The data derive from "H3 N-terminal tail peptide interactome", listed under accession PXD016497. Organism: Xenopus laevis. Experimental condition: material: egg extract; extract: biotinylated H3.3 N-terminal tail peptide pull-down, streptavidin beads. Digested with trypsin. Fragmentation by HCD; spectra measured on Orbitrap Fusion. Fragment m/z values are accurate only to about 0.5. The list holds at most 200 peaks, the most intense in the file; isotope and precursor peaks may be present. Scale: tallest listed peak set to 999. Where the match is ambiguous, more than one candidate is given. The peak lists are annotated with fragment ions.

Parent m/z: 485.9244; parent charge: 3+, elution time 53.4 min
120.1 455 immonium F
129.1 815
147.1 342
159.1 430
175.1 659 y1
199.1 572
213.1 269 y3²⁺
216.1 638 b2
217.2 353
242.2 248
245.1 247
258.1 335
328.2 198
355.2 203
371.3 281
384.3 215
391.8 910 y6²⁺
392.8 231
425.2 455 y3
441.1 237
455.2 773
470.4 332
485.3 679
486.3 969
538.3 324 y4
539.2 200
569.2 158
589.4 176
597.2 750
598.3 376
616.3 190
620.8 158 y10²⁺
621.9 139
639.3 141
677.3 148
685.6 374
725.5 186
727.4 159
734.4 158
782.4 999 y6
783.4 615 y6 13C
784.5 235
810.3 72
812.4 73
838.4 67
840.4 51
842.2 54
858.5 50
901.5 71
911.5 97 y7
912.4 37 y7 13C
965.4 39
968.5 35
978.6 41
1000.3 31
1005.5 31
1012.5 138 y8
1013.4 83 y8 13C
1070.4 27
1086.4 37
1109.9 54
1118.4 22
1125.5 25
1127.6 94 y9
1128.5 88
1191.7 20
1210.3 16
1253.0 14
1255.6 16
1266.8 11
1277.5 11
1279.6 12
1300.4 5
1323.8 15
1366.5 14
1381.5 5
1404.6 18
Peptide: SQIDTEPFLHLR (secure, 99%)
Mods: none | Chemical formula: C65H102N18O20 | Theoretical neutral mass: 1454.7518 Da | Matched intensity: 33% | Backbone bonds with an ion: 8 of 11 | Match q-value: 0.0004 | Order not shown by the fragments: S1-Q2, P7-F8, H10-L11